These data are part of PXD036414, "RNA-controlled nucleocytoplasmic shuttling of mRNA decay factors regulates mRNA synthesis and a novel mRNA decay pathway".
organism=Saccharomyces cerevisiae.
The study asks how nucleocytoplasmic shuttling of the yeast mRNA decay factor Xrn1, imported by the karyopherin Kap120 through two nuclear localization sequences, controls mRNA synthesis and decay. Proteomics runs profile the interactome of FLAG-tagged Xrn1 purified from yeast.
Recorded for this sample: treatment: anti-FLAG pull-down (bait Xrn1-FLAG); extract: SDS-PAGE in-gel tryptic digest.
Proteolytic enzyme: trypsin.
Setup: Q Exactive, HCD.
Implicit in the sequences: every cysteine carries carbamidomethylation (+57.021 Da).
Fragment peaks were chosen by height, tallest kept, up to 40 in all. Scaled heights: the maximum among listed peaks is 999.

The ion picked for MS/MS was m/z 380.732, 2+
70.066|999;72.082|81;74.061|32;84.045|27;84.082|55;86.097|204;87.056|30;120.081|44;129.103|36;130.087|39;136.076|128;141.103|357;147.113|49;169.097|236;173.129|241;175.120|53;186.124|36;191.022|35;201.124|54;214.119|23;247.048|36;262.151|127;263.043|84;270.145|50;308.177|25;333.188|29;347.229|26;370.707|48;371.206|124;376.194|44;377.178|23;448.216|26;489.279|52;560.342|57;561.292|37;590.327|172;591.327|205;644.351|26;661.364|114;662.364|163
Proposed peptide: SLNVTVK [moderate]
Observed mass: 759.449 Da
Assigned peaks:
70.066|999 <unassigned>;72.082|81 <immonium V>;74.061|32 <immonium T>;84.045|27 <unassigned>;84.082|55 <immonium K-NH3>;86.097|204 <immonium L/I>;87.056|30 <immonium N>;120.081|44 <unassigned>;129.103|36 <y(1)-H2O>;130.087|39 <y(1)-NH3>;136.076|128 <unassigned>;141.103|357 <unassigned>;147.113|49 <y(1)>;169.097|236 <unassigned>;173.129|241 <a(2)>;175.120|53 <unassigned>;186.124|36 <unassigned>;191.022|35 <unassigned>;201.124|54 <b(2)>;214.119|23 <unassigned>;247.048|36 <unassigned>;262.151|127 <unassigned>;263.043|84 <unassigned>;270.145|50 <unassigned>;308.177|25 <unassigned>;333.188|29 <unassigned>;347.229|26 <y(3)>;370.707|48 <unassigned>;371.206|124 <unassigned>;376.194|44 <unassigned>;377.178|23 <unassigned>;448.216|26 <unassigned>;489.279|52 <unassigned>;560.342|57 <y(5)>;561.292|37 <unassigned>;590.327|172 <unassigned>;591.327|205 <unassigned>;644.351|26 <unassigned>;661.364|114 <unassigned>;662.364|163 <unassigned>